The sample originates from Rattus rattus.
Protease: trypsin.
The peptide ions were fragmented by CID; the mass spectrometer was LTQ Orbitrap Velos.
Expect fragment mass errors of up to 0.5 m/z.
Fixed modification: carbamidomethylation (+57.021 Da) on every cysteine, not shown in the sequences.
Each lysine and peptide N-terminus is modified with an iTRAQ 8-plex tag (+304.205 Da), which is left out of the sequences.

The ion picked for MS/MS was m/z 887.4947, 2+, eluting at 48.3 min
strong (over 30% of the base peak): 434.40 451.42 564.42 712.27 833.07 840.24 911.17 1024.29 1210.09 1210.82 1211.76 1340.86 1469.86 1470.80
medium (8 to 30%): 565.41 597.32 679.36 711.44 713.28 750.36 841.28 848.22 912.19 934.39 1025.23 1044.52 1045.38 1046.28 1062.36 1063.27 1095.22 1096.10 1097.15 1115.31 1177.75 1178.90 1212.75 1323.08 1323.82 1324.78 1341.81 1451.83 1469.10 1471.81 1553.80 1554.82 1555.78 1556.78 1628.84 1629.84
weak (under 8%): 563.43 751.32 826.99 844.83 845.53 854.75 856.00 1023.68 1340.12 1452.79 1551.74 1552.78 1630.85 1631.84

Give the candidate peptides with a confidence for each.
{"EYDQALADLK": "99%"}

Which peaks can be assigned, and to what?
451.42 [y1], 564.42 [y2], 679.36 [y3], 750.36 [y4], 934.39 [y6], 1062.36 [y7], 1177.75 [y8], 1340.86 [y9], 434.40 [b1], 597.32 [b2], 712.27 [b3], 840.24 [b4], 911.17 [b5], 1024.29 [b6], 845.53 [y5-H2O], 1044.52 [y7-H2O], 1323.82 [b9 or y9-NH3], 565.41 [y2 isotope], 713.28 [b3 isotope], 751.32 [y4 isotope], 841.28 [b4 isotope], 912.19 [b5 isotope], 1025.23 [b6 isotope], 1063.27 [y7 isotope], 1178.90 [y8 isotope], 1341.81 [y9 isotope]

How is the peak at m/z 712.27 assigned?
That's b3 at m/z 712.27, in other words the first 3 residues (EYD), charge 1+.

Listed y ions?
y1, y2, y3, y4, y6, y7, y8 and y9.